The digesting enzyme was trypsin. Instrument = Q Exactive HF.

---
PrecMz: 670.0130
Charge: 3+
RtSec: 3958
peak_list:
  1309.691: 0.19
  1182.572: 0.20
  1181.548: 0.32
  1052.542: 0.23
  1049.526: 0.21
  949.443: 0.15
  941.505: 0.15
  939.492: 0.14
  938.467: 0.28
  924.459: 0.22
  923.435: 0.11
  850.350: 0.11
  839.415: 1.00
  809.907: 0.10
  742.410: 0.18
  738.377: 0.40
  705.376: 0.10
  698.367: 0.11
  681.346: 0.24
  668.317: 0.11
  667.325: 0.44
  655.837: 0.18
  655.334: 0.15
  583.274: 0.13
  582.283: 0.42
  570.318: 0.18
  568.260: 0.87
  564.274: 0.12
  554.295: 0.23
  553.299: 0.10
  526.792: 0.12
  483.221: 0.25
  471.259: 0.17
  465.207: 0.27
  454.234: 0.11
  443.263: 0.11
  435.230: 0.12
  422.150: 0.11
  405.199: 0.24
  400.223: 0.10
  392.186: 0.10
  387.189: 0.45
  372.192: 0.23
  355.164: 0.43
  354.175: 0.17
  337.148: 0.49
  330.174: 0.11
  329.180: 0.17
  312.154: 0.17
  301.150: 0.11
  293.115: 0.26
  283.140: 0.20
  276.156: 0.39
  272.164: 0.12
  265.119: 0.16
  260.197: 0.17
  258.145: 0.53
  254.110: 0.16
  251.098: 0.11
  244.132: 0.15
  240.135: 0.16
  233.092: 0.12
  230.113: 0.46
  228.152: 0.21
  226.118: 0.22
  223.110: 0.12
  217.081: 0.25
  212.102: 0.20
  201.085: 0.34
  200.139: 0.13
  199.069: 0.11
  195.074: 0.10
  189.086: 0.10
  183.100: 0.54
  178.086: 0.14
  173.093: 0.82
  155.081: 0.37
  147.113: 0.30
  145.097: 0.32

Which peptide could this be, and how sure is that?
EAATQVVKDQVTAVYEEK (99%)

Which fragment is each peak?
- y1, 147.113
- a2, 173.093
- b2, 201.085
- internal TQ-H2O, 212.102
- internal TQ, 230.113
- a3, 244.132
- b3-H2O, 254.110
- y2-H2O, 258.145
- internal YE-CO, 265.119
- y2, 276.156
- internal ATQ-H2O, 283.140
- internal YE, 293.115
- internal ATQ, 301.150
- internal TQV, 329.180
- b4-H2O, 355.164
- y3-H2O, 387.189
- y3, 405.199
- internal VKDQ, 471.259
- b5-H2O, 483.221
- y4, 568.260
- b6-H2O, 582.283
- b6-NH3, 583.274
- y11 2+, 655.334
- y11 2+ isotope, 655.837
- y5, 667.325
- b7-H2O, 681.346
- y6, 738.377
- y14-NH3 2+, 809.907
- y7, 839.415
- y8, 938.467
- y9-NH3, 1049.526
- b10-H2O, 1052.542
- y10, 1181.548